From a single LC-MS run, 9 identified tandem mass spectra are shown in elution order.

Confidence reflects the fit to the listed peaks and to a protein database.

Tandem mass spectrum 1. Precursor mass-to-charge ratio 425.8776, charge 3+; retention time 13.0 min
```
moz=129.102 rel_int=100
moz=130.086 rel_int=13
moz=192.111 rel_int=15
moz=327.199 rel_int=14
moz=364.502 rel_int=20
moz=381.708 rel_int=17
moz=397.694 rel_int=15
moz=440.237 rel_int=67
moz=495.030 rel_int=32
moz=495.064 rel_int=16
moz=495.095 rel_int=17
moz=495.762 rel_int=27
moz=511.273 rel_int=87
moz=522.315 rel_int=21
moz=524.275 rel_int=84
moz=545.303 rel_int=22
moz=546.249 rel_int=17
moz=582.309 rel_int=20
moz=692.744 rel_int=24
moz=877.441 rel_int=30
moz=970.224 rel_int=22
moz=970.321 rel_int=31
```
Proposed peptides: {"IAHDEQAAGHAR": "90%"}
Calculated monoisotopic mass: 1274.6116 Da
Mass error: -0.5 ppm
From protein: Uncharacterized protein (SS50377_15308, V6LVG6)
Precursor neutral mass: 1274.611 Da
Stretches of unproven order: I1-A2, H3-Q6, H10-R12
Peaks accounted for: y3++ = 192.111; y10+++ = 364.502; y4 = 440.237; y5 = 511.273; y10++ = 546.249; y6 = 582.309

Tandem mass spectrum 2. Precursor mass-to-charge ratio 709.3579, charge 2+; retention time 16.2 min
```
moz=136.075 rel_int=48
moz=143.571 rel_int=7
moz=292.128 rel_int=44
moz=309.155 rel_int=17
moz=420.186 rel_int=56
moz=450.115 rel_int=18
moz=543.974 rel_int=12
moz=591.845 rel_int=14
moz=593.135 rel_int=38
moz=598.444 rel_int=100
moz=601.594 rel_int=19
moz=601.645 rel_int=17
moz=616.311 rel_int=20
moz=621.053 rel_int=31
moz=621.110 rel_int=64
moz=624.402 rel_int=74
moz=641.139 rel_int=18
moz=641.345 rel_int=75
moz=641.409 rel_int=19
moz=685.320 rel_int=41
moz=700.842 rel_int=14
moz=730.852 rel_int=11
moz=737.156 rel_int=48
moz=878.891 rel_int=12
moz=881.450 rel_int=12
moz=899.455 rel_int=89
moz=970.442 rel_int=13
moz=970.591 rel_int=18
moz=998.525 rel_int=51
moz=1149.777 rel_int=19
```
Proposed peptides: {"AGYQVGTTHDIQK": "90%"}
Calculated monoisotopic mass: 1416.6997 Da
Mass error: +1.1 ppm
From protein: mRNA guanylyltransferase (SS50377_13928, V6LYP7)
Precursor neutral mass: 1416.701 Da
Stretches of unproven order: A1-Y3, G6-K13
Peaks accounted for: imm. Y = 136.075; b3 = 292.128; b4 = 420.186; prec-NH3++ = 700.842; y8-H2O = 881.450; y8 = 899.455; y9 = 998.525

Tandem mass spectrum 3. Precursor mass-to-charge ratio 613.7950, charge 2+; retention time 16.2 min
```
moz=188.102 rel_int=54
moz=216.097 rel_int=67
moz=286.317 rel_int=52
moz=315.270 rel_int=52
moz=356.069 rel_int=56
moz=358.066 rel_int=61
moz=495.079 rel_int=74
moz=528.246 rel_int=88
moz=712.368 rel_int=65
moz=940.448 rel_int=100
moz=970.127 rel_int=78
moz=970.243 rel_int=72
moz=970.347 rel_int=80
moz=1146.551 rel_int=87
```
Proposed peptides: {"NTANNAIYAM(+15.99)K": "90%"}
Calculated monoisotopic mass: 1225.5761 Da
Mass error: -0.6 ppm
From protein: Kinase, AGC PKA (SS50377_10359, V6LWX2)
Precursor neutral mass: 1225.575 Da
Stretches of unproven order: N1-T2, A6-I7, Y8-K11
Peaks accounted for: a2 = 188.102; b2 = 216.097; y4 = 528.246; y6 = 712.368; y8 = 940.448

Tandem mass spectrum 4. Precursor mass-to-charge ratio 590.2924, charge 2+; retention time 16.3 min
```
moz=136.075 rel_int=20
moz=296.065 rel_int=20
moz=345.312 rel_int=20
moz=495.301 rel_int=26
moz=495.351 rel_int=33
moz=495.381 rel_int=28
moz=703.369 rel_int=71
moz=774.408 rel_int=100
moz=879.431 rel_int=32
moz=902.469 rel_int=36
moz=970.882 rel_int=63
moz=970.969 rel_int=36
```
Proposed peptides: {"YNQASVDQVR": "90%"}
Calculated monoisotopic mass: 1178.5680 Da
Mass error: +1.9 ppm
Precursor neutral mass: 1178.570 Da
Stretches of unproven order: Y1-N2, S5-R10
Peaks accounted for: imm. Y = 136.075; y6 = 703.369; y7 = 774.408; y8 = 902.469

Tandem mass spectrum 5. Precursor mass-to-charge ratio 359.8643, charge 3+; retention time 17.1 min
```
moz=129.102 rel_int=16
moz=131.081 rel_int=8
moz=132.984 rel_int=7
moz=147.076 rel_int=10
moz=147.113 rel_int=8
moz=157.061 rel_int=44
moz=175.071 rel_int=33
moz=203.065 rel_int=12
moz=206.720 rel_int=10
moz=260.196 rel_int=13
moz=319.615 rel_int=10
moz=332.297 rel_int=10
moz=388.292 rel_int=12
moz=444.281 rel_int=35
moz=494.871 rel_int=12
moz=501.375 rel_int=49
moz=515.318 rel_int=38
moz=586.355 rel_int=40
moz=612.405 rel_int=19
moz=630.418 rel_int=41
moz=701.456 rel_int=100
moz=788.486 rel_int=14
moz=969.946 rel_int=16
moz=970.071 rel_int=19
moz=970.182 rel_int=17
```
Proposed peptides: {"SDSSAELKLK": "99%"}
Calculated monoisotopic mass: 1076.5714 Da
Mass error: -0.3 ppm
From protein: PCI domain-containing protein (SS50377_13534, V6LPB3)
Precursor neutral mass: 1076.571 Da
Stretches of unproven order: S1-D2
Peaks accounted for: y1-H2O = 129.102; y1 = 147.113; a2 = 175.071; b2 = 203.065; y2 = 260.196; y3 = 388.292; y4 = 501.375; y5-H2O = 612.405; y5 = 630.418; y6 = 701.456; y7 = 788.486

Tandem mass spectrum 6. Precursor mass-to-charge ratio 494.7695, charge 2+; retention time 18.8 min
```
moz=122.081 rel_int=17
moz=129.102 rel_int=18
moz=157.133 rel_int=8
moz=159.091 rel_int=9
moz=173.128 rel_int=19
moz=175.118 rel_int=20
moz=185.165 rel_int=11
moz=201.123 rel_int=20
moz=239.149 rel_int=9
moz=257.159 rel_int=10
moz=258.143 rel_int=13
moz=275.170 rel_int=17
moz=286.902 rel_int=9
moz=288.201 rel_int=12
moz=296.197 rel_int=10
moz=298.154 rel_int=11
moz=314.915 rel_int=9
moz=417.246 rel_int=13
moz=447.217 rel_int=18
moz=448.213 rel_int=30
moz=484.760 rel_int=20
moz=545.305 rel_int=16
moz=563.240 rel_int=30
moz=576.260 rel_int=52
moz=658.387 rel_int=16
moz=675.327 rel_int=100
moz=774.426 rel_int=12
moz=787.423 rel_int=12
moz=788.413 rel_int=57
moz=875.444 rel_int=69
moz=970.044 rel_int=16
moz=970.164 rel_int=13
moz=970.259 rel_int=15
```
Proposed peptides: {"ISIVEGDQK": "99%"}
Calculated monoisotopic mass: 987.5237 Da
Mass error: +0.8 ppm
From protein: Uncharacterized protein (SS50377_18737, V6LD99)
Precursor neutral mass: 987.524 Da
Stretches of unproven order: G6-D7, Q8-K9
Peaks accounted for: y1-H2O = 129.102; a2 = 173.128; b2 = 201.123; y2-H2O = 257.159; y2-NH3 = 258.143; y2 = 275.170; b3-H2O = 296.197; y4 = 447.217; y5 = 576.260; y6 = 675.327; y7 = 788.413; y8 = 875.444

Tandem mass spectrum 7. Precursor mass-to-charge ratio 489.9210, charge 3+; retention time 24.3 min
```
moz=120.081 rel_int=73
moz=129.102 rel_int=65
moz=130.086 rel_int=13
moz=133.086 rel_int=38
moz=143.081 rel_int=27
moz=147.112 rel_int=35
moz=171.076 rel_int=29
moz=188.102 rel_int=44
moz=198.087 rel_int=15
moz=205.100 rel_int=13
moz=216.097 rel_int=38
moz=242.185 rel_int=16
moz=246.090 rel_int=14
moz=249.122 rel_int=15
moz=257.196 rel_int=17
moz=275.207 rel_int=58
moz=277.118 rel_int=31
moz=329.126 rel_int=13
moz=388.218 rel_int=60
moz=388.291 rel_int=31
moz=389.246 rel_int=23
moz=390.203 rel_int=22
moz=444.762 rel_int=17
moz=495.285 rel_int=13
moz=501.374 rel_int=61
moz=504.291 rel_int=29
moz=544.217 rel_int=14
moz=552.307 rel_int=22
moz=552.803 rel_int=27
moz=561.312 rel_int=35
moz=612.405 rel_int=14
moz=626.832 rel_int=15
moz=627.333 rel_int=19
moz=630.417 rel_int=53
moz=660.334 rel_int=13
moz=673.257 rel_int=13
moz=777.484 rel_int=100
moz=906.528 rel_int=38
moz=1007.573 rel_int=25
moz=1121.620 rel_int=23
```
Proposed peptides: {"NTMNTEFELIKK": "99%"}
Calculated monoisotopic mass: 1466.7439 Da
Mass error: -1.9 ppm
From protein: Uncharacterized protein (SS50377_12046, V6LTE7)
Precursor neutral mass: 1466.741 Da
Stretches of unproven order: N1-T2
Peaks accounted for: imm. F = 120.081; y1-H2O = 129.102; y1-NH3 = 130.086; y1 = 147.112; a2 = 188.102; b2-H2O = 198.087; b2 = 216.097; int IK = 242.185; int MN = 246.090; int EF-CO = 249.122; y2-H2O = 257.196; y2 = 275.207; int EF = 277.118; b3-H2O = 329.126; y3 = 388.291; y6++ = 389.246; int FEL = 390.203; y7-H2O++ = 444.762; y8-H2O++ = 495.285; y4 = 501.374; y8++ = 504.291; b5-H2O = 544.217; y9-H2O++ = 552.307; y9-NH3++ = 552.803; y9++ = 561.312; y5-H2O = 612.405; y10++ = 626.832; y10++ 13C = 627.333; y5 = 630.417; b6-H2O = 673.257; y6 = 777.484; y7 = 906.528; y8 = 1007.573; y9 = 1121.620

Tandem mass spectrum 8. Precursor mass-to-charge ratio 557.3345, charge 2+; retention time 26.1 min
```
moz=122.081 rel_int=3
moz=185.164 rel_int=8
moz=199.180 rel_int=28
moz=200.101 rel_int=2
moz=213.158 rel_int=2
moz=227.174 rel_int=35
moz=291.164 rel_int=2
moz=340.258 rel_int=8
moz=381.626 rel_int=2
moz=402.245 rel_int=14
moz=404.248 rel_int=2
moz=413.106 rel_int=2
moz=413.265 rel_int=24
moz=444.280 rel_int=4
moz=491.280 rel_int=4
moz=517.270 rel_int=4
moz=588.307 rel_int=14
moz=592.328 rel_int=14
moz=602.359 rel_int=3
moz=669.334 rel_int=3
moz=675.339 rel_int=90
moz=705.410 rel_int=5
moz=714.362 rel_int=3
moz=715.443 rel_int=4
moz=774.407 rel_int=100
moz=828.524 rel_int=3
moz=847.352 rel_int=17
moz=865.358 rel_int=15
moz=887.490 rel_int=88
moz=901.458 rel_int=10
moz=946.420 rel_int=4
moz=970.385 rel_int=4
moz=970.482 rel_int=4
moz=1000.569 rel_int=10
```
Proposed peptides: {"ILIVSADNIR": "99%"}
Calculated monoisotopic mass: 1112.6554 Da
Mass error: -0.8 ppm
From protein: Acidic ribosomal protein P0 (SS50377_15851, V6LU42)
Precursor neutral mass: 1112.654 Da
Stretches of unproven order: N8-R10
Peaks accounted for: int IV-CO = 185.164; a2 = 199.180; int IV = 213.158; b2 = 227.174; b3 = 340.258; y3 = 402.245; y4 = 517.270; y5 = 588.307; y6 = 675.339; y7 = 774.407; y8 = 887.490; y9 = 1000.569

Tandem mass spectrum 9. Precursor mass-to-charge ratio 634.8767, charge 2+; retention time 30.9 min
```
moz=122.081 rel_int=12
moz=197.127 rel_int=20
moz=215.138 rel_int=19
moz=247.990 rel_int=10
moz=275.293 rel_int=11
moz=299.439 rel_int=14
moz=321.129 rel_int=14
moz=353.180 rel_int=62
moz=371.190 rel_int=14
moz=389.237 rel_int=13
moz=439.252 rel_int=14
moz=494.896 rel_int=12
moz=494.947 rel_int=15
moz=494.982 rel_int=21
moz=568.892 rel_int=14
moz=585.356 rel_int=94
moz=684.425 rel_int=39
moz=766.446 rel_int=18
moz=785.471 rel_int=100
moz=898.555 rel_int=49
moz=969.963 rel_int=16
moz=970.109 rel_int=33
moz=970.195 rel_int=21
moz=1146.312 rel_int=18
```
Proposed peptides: {"ELQLTVPVLEK": "99%"}
Calculated monoisotopic mass: 1267.7388 Da
Mass error: +0.1 ppm
From protein: Obg-like ATPase 1 (SS50377_15074, V6LW64)
Precursor neutral mass: 1267.739 Da
Stretches of unproven order: E1-Q3, P7-V8, L9-K11
Peaks accounted for: int VP = 197.127; a2 = 215.138; b3-H2O = 353.180; b3 = 371.190; y3 = 389.237; int PVLE = 439.252; y5 = 585.356; y6 = 684.425; y7 = 785.471; y8 = 898.555

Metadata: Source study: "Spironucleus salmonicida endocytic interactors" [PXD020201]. Source species: Spironucleus salmonicida. Conditions of this sample: extract: native anti-HA co-immunoprecipitation eluate. Proteolytic enzyme: trypsin. Instrument: Orbitrap Fusion Lumos.